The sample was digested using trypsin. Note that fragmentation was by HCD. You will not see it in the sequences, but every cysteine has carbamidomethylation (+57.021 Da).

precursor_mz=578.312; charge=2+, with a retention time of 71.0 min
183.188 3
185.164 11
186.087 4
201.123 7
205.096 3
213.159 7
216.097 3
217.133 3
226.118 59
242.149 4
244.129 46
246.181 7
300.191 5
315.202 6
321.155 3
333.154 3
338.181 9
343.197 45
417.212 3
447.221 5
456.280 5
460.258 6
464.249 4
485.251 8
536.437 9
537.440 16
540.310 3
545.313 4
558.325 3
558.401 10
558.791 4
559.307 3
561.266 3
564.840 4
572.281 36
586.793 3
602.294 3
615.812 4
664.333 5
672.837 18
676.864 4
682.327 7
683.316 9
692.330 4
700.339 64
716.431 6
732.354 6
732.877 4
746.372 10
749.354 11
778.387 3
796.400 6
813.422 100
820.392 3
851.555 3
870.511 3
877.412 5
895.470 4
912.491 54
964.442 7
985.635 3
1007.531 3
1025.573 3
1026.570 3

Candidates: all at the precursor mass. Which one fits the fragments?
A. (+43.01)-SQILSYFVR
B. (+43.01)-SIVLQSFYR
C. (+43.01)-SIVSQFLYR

(+43.01)-SIVLQSFYR, choice B. Looking at matched b and y ions, we get 1 for A, 10 for B and 6 for C.

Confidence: secure
Marked peaks: {"y6": 813.422, "y5": 700.339, "b2-H2O": 226.118, "y7": 912.491, "b2": 244.129, "b3": 343.197, "y4": 572.281, "int(IV-CO)": 185.164, "y2": 338.181, "y5-NH3": 683.316, "y3": 485.251, "int(IV)": 213.159, "y5-H2O": 682.327, "y6-NH3": 796.400, "a3": 315.202, "b4": 456.280, "y7-NH3": 895.470, "int(LQ)": 242.149, "y2-NH3": 321.155, "int(QS)": 216.097, "y8 isotope": 1026.570, "y8": 1025.573}